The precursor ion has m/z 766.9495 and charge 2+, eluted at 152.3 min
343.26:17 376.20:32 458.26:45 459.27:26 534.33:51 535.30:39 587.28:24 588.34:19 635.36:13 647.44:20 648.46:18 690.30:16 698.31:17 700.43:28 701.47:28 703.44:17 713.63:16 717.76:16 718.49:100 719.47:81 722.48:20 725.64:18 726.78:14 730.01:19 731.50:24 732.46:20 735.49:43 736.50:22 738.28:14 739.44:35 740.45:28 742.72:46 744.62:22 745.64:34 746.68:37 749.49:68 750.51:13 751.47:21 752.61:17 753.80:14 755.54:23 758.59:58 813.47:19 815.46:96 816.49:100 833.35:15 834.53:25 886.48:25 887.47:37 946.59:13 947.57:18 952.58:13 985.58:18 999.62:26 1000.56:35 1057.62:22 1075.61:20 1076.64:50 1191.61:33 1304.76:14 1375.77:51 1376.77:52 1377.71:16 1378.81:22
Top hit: (tmt)-IDEIDAIGTK(tmt) - 0.50 or (tmt)-IDELDAIGTK(tmt) - 0.50
These differ only by I and L, which have the same mass.
Fragment ions, taking the likeliest candidate: 343.26 b1; 376.20 y1; 458.26 b2; 534.33 y3; 587.28 b3; 647.44 y4; 700.43 b4; 701.47 y5-NH3; 718.49 y5; 815.46 b5; 886.48 b6; 946.59 y7; 999.62 b7; 1057.62 y8-H2O; 1075.61 y8

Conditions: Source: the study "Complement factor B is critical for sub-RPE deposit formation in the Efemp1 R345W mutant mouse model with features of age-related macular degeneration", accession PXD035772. Species of origin: Mus musculus. For digestion, trypsin was used. Note that the data were acquired on Orbitrap Fusion Lumos with CID fragmentation. MS2 resolution: low (0.5 m/z tolerance).